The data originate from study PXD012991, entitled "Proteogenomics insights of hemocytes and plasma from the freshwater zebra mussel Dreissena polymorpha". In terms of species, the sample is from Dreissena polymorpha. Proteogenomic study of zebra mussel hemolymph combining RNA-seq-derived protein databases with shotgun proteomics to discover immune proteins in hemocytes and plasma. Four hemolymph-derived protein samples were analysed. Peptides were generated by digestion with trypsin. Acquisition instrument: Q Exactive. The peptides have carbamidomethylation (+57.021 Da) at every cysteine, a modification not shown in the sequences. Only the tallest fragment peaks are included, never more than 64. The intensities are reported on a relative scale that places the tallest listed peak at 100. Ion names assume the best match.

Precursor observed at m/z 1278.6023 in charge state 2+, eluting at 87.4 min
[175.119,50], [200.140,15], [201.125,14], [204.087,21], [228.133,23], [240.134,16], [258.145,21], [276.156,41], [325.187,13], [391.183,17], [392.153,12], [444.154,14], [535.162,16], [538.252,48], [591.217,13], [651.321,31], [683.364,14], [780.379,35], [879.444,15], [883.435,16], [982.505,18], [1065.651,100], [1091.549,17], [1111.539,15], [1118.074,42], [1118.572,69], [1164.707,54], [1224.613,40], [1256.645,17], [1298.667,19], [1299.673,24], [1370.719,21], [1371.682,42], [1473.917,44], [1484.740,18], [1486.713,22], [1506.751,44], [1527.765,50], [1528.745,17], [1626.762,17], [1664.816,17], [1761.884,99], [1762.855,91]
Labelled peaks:
- 276.156: y2 +EK
- 391.183: y3 +D
- 538.252: y4 +F
- 780.379: y6 +EI
- 879.444: y7 +V
- 1371.682: y11
- 1527.765: y13 +GV
- 1664.816: y14 +H
- 1761.884: y15 +P
- 1091.549: y18^2+ +CFL
- 535.162: b4
- 258.145: y2-18
- 1224.613: y10-18
Peptide: DMQCFLPHGVESLYVEIFDEK (prob. 90%)
Elemental formula: C115H170N26O36S2 | Calculated mass: 2555.1712 Da | Precursor mass error: +7.4 ppm | Bonds covered: 11 of 20 | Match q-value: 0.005